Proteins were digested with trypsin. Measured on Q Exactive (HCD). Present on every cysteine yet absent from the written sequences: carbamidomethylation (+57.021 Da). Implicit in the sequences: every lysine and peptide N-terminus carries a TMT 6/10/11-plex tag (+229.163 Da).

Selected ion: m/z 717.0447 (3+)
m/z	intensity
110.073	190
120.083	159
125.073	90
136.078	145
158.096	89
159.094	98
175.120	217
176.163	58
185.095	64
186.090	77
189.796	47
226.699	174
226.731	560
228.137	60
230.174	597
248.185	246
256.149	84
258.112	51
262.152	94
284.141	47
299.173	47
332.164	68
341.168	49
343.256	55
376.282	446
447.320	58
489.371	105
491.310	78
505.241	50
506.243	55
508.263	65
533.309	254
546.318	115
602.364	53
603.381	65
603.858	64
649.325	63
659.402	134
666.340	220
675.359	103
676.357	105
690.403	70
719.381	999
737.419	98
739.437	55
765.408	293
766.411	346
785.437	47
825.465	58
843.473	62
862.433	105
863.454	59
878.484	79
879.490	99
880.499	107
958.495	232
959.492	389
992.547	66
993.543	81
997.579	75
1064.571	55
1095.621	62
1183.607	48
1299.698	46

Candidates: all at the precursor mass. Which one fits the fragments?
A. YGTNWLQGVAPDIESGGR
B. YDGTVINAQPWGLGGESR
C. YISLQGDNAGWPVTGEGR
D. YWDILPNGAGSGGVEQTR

YDGTVINAQPWGLGGESR, option B.

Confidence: 99%
Fragment annotation: 175.120 y1; 262.152 y2; 505.241 y5; 675.359 y7; 958.495 y9; 508.263 b2; 666.340 b4; 765.408 b5; 878.484 b6; 992.547 b7; 158.096 y1-NH3; 737.419 a5; 136.078 immonium Y; 159.094 immonium W; 230.174 tag ion; 993.543 b7+i